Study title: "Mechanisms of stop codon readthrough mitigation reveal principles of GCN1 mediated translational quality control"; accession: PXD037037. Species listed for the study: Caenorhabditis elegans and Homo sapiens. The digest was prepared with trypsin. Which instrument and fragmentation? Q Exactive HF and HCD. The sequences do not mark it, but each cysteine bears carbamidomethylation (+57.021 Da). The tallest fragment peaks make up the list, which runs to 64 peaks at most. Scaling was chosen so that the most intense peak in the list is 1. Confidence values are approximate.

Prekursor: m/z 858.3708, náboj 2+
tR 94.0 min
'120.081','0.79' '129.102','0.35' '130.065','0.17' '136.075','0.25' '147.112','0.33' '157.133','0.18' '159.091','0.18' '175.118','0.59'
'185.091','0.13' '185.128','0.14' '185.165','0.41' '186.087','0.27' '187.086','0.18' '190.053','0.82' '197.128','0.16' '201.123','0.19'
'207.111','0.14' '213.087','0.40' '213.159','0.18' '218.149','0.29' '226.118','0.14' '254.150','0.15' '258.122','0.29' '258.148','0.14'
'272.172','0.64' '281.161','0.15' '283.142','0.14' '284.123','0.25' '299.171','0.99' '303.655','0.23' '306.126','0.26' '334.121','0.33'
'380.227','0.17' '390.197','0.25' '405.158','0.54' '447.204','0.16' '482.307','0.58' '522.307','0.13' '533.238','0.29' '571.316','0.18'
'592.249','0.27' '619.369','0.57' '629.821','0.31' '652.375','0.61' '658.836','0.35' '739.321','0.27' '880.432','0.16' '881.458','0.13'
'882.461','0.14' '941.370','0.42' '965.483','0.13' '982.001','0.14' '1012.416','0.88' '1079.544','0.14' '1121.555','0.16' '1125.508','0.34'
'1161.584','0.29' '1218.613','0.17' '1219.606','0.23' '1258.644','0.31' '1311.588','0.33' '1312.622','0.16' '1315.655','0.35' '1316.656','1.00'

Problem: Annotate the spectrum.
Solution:
120.08 → F immonium
129.10 → y1-H2O
147.11 → y1
159.09 → W immonium
201.12 → y2-NH3
218.15 → y2
258.12 → b2
390.20 → y4
405.16 → b3
447.20 → internal M(ox)WL
592.25 → y6
739.32 → y7
941.37 → y9
1012.42 → y10
1125.51 → y11
1311.59 → y12

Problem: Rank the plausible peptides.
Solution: AWM(ox)WLASDFSDGDAK (0.99)

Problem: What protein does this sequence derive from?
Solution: RANBP2-like and GRIP domain-containing protein 1 (RGPD1, P0DJD0, Homo sapiens), residues 1113 to 1127 (not unique: other genes encoding it, 2).

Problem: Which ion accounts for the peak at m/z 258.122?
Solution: m/z 258.122 is assigned as b2, that is, the first 2 residues (AW), charge 1+.

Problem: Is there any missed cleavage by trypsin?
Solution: None.